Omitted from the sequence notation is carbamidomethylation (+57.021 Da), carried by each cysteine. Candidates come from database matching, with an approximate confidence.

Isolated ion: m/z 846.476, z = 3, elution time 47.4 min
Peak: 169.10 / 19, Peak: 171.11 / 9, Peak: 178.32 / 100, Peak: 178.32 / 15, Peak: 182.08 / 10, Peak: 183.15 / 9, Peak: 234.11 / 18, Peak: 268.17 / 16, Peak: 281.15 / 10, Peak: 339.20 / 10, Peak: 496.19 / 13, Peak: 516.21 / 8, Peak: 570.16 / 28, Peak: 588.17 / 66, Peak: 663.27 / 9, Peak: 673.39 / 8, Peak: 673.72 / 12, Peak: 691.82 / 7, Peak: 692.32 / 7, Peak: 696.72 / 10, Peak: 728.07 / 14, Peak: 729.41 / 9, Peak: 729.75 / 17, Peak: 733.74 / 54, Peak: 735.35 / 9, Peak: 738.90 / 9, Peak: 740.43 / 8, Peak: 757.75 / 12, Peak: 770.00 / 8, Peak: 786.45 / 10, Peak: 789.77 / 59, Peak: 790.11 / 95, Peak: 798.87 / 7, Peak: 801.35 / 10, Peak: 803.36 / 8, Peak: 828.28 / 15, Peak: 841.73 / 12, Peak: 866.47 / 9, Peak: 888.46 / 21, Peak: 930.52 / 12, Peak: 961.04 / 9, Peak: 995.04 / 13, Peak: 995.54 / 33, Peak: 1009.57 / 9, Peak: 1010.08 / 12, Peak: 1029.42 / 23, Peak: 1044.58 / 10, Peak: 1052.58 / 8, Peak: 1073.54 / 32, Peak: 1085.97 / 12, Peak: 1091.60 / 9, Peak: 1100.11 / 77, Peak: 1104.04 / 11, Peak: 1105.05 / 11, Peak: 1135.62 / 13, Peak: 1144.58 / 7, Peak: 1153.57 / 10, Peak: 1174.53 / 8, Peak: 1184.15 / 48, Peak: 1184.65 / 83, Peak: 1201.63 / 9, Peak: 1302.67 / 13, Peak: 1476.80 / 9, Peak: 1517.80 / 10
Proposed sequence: GLPAPIEKTISKTKGQPREPQVY (firm)
Mods: none | Chemical formula: C114H189N31O34 | Calculated monoisotopic mass: 2536.4013 Da | Matched intensity: 44% | Taxon: Homo sapiens | Neutral mass: 2536.406 Da | Cleavage: one end was not made by the enzyme
Fragment ions:
Peak: 169.10 / 19 unassigned, Peak: 171.11 / 9 b2, Peak: 178.32 / 100 unassigned, Peak: 178.32 / 15 unassigned, Peak: 182.08 / 10 y1, Peak: 183.15 / 9 unassigned, Peak: 234.11 / 18 unassigned, Peak: 268.17 / 16 b3, Peak: 281.15 / 10 y2, Peak: 339.20 / 10 b4, Peak: 496.19 / 13 unassigned, Peak: 516.21 / 8 unassigned, Peak: 570.16 / 28 unassigned, Peak: 588.17 / 66 unassigned, Peak: 663.27 / 9 unassigned, Peak: 673.39 / 8 unassigned, Peak: 673.72 / 12 unassigned, Peak: 691.82 / 7 unassigned, Peak: 692.32 / 7 unassigned, Peak: 696.72 / 10 unassigned, Peak: 728.07 / 14 unassigned, Peak: 729.41 / 9 unassigned, Peak: 729.75 / 17 unassigned, Peak: 733.74 / 54 unassigned, Peak: 735.35 / 9 unassigned, Peak: 738.90 / 9 unassigned, Peak: 740.43 / 8 unassigned, Peak: 757.75 / 12 unassigned, Peak: 770.00 / 8 unassigned, Peak: 786.45 / 10 unassigned, Peak: 789.77 / 59 y21^3+, Peak: 790.11 / 95 y21^3+ isotope, Peak: 798.87 / 7 unassigned, Peak: 801.35 / 10 unassigned, Peak: 803.36 / 8 unassigned, Peak: 828.28 / 15 unassigned, Peak: 841.73 / 12 unassigned, Peak: 866.47 / 9 y15^2+, Peak: 888.46 / 21 y7, Peak: 930.52 / 12 y16^2+, Peak: 961.04 / 9 unassigned, Peak: 995.04 / 13 y17^2+, Peak: 995.54 / 33 unassigned, Peak: 1009.57 / 9 unassigned, Peak: 1010.08 / 12 unassigned, Peak: 1029.42 / 23 unassigned, Peak: 1044.58 / 10 unassigned, Peak: 1052.58 / 8 unassigned, Peak: 1073.54 / 32 y9, Peak: 1085.97 / 12 unassigned, Peak: 1091.60 / 9 y19-NH3^2+, Peak: 1100.11 / 77 y19^2+, Peak: 1104.04 / 11 unassigned, Peak: 1105.05 / 11 unassigned, Peak: 1135.62 / 13 y20^2+, Peak: 1144.58 / 7 unassigned, Peak: 1153.57 / 10 unassigned, Peak: 1174.53 / 8 unassigned, Peak: 1184.15 / 48 y21^2+, Peak: 1184.65 / 83 y21^2+ isotope, Peak: 1201.63 / 9 y10, Peak: 1302.67 / 13 y11, Peak: 1476.80 / 9 unassigned, Peak: 1517.80 / 10 y13

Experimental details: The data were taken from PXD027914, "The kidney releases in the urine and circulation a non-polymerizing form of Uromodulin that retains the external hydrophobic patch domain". Derived from Homo sapiens. Sample conditions: method: Orbitrap Fusion Lumos, chymotrypsin digest, EThcD. Cleavage enzyme: chymotrypsin. Dissociation method: HCD.